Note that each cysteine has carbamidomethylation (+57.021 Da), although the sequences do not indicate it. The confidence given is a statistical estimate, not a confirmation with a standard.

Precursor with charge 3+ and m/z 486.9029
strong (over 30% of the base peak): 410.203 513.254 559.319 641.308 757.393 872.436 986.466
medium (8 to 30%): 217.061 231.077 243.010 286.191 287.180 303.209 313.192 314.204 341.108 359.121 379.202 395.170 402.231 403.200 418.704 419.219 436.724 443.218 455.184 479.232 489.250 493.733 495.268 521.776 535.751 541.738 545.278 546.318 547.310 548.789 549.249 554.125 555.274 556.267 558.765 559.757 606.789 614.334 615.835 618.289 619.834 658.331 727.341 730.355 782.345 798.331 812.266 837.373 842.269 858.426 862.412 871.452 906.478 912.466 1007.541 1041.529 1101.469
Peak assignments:
y2 +KR: 303.209
y6: 757.393
y6++: 379.202
y7 +N: 871.452
y8 +D: 986.466
y8++: 493.733
y10+++ +IE: 410.203
y2-NH3: 286.191
y9-H2O++: 549.249
b7-NH3: 782.345
Peptide: MVIEDNPDNQKR [0.90]
Mods: none; Chemical formula: C59H99N19O22S; Precursor mass error: -4.4 ppm; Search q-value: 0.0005; Source protein: UvrABC system protein A (SAMN05444388_11426, A0A1M5UK94); Protein positions: 211-222; Protein's organism: Flavobacterium johnsoniae

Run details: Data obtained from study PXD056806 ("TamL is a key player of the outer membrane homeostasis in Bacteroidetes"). Species sampled: Flavobacterium johnsoniae. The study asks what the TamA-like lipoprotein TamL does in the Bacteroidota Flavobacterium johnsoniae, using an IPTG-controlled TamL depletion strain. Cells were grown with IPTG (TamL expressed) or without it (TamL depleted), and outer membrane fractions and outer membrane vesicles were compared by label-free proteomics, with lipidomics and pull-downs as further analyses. Cleavage enzyme: trypsin. The peptides were measured on timsTOF Pro.